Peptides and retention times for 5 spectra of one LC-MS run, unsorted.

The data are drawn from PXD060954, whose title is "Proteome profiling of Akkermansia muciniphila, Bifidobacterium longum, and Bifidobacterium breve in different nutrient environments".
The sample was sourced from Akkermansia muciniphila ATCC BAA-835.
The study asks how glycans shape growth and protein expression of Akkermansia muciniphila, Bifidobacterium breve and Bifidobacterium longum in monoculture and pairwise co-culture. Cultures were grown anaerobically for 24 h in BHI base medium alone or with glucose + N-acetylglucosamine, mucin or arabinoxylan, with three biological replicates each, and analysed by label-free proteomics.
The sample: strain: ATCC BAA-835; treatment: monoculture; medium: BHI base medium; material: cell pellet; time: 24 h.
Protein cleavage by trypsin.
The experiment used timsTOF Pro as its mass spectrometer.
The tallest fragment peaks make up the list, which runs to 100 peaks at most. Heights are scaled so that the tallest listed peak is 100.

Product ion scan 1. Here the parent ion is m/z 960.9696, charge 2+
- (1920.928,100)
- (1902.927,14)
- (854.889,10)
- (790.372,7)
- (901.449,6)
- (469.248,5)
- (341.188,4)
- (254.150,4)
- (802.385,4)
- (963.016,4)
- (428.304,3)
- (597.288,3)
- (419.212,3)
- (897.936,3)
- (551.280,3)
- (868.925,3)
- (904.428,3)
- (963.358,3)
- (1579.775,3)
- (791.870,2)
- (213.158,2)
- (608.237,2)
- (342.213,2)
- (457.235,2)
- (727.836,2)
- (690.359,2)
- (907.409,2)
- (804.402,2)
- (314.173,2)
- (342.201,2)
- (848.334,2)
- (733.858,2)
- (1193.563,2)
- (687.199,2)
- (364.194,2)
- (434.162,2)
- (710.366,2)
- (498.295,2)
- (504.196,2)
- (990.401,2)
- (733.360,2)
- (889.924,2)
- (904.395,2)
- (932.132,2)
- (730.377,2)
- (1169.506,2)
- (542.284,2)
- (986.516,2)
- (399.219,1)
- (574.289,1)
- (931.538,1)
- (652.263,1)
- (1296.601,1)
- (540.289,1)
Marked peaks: 213.16 is b2; 341.19 is y3; 342.20 is b3; 457.24 is b4; 469.25 is y4; 540.29 is y5; 597.29 is y10^2+; 710.37 is b7-18; 790.37 is y14^2+; 802.39 is y7; 854.89 is y15^2+; 901.45 is y8; 904.43 is y16^2+; 1193.56 is y10; 1920.93 is parent
Suggested sequence: IVEN[+0.9840]GITYEVDFAQGHK
Confidence: 0.95
Recorded at 16.7 min

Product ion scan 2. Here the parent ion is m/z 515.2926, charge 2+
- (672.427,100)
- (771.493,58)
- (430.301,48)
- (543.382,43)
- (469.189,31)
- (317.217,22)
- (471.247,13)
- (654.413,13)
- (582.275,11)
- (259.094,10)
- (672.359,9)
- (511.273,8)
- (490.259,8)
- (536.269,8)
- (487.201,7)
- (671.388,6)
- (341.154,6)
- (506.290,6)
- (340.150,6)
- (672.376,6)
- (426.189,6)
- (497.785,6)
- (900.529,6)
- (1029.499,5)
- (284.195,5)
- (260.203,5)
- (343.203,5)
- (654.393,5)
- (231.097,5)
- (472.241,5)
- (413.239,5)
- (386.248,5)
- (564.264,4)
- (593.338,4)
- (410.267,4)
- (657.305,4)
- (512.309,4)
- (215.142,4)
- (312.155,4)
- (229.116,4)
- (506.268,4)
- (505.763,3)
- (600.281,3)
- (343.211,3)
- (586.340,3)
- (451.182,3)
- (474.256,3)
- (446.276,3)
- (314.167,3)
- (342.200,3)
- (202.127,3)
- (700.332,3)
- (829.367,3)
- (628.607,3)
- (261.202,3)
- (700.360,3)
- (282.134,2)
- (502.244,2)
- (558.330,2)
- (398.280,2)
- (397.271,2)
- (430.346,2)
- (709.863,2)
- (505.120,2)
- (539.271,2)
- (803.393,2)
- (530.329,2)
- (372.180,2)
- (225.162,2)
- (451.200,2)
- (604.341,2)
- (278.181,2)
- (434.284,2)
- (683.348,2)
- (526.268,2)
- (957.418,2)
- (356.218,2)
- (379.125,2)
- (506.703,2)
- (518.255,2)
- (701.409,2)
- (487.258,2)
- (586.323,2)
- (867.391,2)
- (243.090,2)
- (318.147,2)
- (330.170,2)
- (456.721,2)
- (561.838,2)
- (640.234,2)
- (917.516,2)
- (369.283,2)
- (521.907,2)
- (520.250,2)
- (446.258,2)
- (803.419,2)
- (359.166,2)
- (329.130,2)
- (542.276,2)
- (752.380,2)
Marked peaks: 229.12 is internal-EV; 231.10 is a2; 259.09 is b2; 284.20 is internal-IIG; 317.22 is y3; 330.17 is a3; 340.15 is b3-18; 342.20 is internal-VEI; 356.22 is internal-EII; 386.25 is y7^2+; 413.24 is internal-EIIG; 430.30 is y4; 469.19 is b4-18; 487.20 is b4; 506.29 is parent-18^2+; 543.38 is y5; 582.28 is b5-18; 600.28 is b5; 654.41 is y6-18; 672.43 is y6; 752.38 is b7-18; 771.49 is y7; 900.53 is y8
Suggested sequence: EEVEIIGIK
Confidence: 0.99
Recorded at 18.8 min

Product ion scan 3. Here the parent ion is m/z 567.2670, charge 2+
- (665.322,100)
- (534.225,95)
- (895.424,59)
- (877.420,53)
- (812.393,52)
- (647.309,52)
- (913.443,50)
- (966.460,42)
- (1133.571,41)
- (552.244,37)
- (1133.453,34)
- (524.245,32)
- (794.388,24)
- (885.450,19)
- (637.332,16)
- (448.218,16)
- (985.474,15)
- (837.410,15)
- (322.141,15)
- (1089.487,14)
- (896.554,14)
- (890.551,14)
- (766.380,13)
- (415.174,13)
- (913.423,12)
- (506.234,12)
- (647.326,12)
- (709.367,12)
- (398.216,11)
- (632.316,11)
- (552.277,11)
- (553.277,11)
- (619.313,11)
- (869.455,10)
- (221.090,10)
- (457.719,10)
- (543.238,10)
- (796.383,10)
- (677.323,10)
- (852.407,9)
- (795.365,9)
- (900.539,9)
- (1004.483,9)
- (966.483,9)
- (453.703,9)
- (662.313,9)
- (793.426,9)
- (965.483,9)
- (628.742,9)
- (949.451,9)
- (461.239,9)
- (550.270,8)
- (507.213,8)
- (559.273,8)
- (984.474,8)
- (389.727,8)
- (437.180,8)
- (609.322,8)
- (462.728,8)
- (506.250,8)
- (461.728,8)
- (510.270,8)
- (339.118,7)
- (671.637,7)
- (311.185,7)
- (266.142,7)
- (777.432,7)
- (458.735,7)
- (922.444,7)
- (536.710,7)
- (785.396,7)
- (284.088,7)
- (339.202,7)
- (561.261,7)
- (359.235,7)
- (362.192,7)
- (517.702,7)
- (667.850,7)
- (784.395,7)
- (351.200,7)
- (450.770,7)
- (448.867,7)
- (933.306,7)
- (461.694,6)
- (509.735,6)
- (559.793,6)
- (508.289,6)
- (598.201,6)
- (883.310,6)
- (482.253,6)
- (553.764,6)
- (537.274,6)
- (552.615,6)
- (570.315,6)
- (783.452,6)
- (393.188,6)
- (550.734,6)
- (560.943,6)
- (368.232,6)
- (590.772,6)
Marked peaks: 284.09 is b3-18; 322.14 is y3; 398.22 is internal-HIF; 415.17 is b4; 448.22 is b8-18^2+; 524.25 is a5; 534.23 is b5-18; 552.24 is b5; 637.33 is a6; 647.31 is b6-18; 665.32 is b6; 784.40 is a7; 785.40 is a7 isotope; 794.39 is b7-18; 812.39 is b7; 895.42 is b8-18; 913.44 is b8; 966.46 is b9-18; 984.47 is b9; 1004.48 is y9
Suggested sequence: EGDIHIFTAM
Confidence: 0.99
Recorded at 19.9 min

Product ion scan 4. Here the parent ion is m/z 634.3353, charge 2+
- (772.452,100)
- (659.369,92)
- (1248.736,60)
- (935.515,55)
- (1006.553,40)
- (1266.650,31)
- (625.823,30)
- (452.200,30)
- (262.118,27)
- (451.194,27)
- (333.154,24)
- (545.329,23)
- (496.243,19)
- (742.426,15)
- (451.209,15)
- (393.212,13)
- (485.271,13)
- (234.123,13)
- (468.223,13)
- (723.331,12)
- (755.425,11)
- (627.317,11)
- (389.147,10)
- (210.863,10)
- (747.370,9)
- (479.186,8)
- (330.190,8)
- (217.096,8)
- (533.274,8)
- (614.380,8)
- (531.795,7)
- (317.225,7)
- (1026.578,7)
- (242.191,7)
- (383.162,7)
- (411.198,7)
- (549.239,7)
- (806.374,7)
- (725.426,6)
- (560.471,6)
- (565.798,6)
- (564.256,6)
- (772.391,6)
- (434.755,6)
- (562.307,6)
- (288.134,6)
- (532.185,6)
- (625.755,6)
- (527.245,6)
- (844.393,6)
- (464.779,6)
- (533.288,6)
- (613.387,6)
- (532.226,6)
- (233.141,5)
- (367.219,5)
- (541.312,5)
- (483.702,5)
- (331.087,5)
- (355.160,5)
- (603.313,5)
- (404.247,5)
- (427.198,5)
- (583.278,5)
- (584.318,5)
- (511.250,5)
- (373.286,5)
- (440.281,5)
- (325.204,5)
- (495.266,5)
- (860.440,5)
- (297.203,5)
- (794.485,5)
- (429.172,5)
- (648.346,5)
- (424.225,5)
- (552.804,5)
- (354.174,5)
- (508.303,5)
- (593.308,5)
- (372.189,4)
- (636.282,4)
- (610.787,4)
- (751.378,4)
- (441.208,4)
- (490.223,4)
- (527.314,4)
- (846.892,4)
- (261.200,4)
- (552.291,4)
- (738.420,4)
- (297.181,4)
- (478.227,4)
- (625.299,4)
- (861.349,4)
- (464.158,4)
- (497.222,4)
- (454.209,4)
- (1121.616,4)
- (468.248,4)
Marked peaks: 234.12 is a2; 262.12 is b2; 330.19 is y6^2+; 333.15 is b3; 479.19 is b4-17; 495.27 is y9-17^2+; 545.33 is y5; 552.29 is y10-17^2+; 625.82 is parent-17^2+; 659.37 is y6; 755.43 is y7-17; 772.45 is y7; 935.52 is y8; 1006.55 is y9
Suggested sequence: FNAYLNN[+0.9840]GILK
Confidence: 0.95
Recorded at 18.6 min

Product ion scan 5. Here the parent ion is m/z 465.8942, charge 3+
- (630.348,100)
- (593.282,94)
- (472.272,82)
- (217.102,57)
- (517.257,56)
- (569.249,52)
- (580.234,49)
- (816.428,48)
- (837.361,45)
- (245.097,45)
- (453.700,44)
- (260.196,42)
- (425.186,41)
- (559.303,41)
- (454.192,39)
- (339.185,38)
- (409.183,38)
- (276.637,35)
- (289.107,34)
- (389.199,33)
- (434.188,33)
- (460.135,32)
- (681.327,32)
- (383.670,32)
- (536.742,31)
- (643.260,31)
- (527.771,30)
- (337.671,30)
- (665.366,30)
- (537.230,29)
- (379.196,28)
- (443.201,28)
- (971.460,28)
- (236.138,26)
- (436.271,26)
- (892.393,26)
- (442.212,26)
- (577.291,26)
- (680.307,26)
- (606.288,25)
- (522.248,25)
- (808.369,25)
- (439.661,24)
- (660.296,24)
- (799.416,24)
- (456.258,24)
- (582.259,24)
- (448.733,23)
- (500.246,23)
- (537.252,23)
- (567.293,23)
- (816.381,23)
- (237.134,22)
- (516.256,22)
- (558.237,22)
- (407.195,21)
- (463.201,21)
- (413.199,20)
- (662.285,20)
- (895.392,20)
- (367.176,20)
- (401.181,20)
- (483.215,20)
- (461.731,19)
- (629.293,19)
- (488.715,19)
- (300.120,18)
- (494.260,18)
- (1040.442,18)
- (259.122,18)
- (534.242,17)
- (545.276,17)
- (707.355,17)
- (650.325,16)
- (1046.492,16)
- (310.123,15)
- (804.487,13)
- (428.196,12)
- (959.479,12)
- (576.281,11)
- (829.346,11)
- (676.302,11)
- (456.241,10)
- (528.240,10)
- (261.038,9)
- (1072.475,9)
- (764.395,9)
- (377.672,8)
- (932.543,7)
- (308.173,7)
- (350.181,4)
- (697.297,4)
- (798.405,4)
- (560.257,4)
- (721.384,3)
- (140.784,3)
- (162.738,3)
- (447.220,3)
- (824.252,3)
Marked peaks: 217.10 is a2; 245.10 is b2; 260.20 is y2; 300.12 is internal-SPD; 379.20 is b4-64; 383.67 is b6^2+; 425.19 is b4-18; 442.21 is internal-WASP; 443.20 is b4; 453.70 is b8-18^2+; 472.27 is y4; 516.26 is b5-64; 522.25 is internal-PTHW; 527.77 is y9^2+; 559.30 is y5; 567.29 is y10-18^2+; 593.28 is internal-PTHWA; 630.35 is y6; 798.41 is y7-18; 816.43 is y7; 837.36 is b7
Suggested sequence: PM[+15.9949]PTHWASPDIK
Confidence: 0.90
Close rivals: P[+15.9949]MPTHWASPDIK (prob. 0.05)
Recorded at 12.4 min